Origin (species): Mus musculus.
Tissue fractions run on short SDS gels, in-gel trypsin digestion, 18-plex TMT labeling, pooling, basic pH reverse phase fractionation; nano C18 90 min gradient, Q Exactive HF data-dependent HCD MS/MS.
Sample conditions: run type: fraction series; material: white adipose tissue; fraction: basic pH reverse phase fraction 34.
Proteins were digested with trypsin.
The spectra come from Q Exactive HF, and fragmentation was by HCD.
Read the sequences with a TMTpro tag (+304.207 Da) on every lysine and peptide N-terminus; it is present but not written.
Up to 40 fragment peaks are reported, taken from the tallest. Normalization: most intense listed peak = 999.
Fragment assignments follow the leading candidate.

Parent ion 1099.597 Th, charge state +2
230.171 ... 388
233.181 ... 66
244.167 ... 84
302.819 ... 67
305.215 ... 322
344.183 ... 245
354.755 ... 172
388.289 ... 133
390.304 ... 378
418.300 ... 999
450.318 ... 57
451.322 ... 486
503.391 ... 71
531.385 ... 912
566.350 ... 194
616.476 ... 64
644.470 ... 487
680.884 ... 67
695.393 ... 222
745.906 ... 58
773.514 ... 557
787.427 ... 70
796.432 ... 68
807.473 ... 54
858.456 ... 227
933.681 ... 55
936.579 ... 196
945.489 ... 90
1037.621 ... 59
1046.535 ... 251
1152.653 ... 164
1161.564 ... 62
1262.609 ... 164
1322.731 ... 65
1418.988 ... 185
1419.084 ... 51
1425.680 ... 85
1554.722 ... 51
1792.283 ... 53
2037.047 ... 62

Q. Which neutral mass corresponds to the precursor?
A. M = (m/z − 1.00728) × 2 = 2197.179 Da.

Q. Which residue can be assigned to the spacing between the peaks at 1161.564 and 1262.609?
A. Measured gap 101.045 versus residue mass 101.048: a match to threonine (T).

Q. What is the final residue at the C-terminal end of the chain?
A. Residue: lysine (K).

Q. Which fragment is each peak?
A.
y_1 +K: 451.322
y_2 +D: 566.350
y_3 +E: 695.393
y_4 +Y: 858.456
y_5 +S: 945.489
y_6 +T: 1046.535
y_7 +D: 1161.564
y_8 +T: 1262.609
y_9 +Y: 1425.680
y_10 +E: 1554.722
b_1 +L: 418.300
b_2 +L: 531.385
b_3 +L: 644.470
b_4 +E: 773.514
b_5 +Y: 936.579
b_6 +T: 1037.621
b_7 +D: 1152.653
b_9-H2O: 1322.731
a_1: 390.304
a_2: 503.391
a_3: 616.476
whole tag: 305.215

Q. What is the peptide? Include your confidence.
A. LLLEYTDTSYEDK
Match confidence: 99%

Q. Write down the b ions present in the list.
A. b1, b2, b3, b4, b5, b6 and b7.

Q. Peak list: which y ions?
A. y1, y2, y3, y4, y5, y6, y7, y8, y9 and y10.

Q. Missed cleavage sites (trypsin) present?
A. None present.